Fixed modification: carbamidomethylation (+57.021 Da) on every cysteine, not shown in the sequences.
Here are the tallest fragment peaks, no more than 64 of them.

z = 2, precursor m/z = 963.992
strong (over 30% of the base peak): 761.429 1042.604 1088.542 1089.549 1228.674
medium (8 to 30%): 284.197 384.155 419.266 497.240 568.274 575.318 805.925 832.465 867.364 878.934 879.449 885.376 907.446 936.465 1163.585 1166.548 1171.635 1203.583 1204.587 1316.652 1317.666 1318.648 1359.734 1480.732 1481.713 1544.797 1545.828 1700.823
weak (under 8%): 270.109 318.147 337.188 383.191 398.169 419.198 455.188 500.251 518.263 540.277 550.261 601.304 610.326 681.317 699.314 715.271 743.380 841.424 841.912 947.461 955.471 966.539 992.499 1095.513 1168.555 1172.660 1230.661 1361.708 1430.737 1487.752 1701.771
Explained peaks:
761.429 y7
832.465 y8
1042.604 y10
1171.635 y11
1228.674 y12
1359.734 y13
1430.737 y14
1487.752 y15
1544.797 y16
878.934 y18(2+)
907.446 y19(2+)
383.191 b4
497.240 b6
568.274 b7
699.314 b8
885.376 b10
1095.513 b12
1166.548 b13
550.261 b7-18
867.364 b10-18
540.277 a7
955.471 precursor-17(2+)
270.109 internal-GPD
398.169 internal-PDGGA
Call: LGPDGGAMGEPLAPGATLFR
Assignment confidence: firm, 99%
Modified residues: none
Bonds covered: 11 of 19
Protein: DAGKc domain-containing protein (MXAN_3191, Q1D7I1)
Residues: 234-253
Measured neutral mass: 1925.969 Da
Order not fixed by the main ion series: P3-D4, P11-L12, P14-R20

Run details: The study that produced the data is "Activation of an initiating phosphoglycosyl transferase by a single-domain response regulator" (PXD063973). Origin (species): Myxococcus xanthus DK 1622. Sample details: strain: DK1622 background; material: cells. Proteolysis: trypsin. MS instrument: Orbitrap Exploris 480 | fragmentation: HCD.